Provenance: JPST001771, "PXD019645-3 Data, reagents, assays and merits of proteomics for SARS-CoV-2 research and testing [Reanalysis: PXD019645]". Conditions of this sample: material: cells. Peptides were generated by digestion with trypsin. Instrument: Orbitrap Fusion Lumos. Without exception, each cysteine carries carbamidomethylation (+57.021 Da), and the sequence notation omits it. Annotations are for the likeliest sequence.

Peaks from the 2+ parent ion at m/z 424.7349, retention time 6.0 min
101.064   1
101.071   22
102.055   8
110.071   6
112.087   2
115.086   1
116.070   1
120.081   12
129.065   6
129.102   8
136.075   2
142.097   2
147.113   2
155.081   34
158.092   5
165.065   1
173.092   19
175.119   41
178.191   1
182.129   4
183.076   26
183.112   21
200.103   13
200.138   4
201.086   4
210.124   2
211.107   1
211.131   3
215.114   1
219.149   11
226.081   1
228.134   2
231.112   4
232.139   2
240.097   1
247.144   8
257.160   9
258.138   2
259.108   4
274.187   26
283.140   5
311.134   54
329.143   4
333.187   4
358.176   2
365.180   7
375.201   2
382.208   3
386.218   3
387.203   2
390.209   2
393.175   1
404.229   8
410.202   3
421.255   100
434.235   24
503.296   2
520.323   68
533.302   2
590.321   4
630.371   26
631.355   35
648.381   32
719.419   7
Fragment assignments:
| m/z | ion |
|---|---|
| 101.071 | Imm-Q |
| 102.055 | a1 |
| 112.087 | Imm-R-NH3 |
| 120.081 | Imm-F |
| 158.092 | y1-NH3 |
| 173.092 | a2 |
| 175.119 | y1 |
| 183.076 | b2-H2O |
| 200.103 | internal AQ |
| 200.138 | internal QV-CO |
| 201.086 | b2 |
| 219.149 | internal VF-CO |
| 228.134 | internal QV |
| 247.144 | internal VF |
| 257.160 | y2-NH3 |
| 274.187 | y2 |
| 311.134 | b3-H2O |
| 329.143 | b3 |
| 375.201 | internal QVF |
| 404.229 | y3-NH3 |
| 410.202 | b4-H2O |
| 421.255 | y3 |
| 503.296 | y4-NH3 |
| 520.323 | y4 |
| 631.355 | y5-NH3 |
| 648.381 | y5 |
| 719.419 | y6 |
Putative IDs:
1. EAQVFVR (0.99)
Molecular formula: C38H61N11O11 | Monoisotopic mass: 847.4552 Da | Matched intensity: 73% | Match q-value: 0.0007 | Precursor neutral mass: 847.455 Da | Residues the ladder does not order: none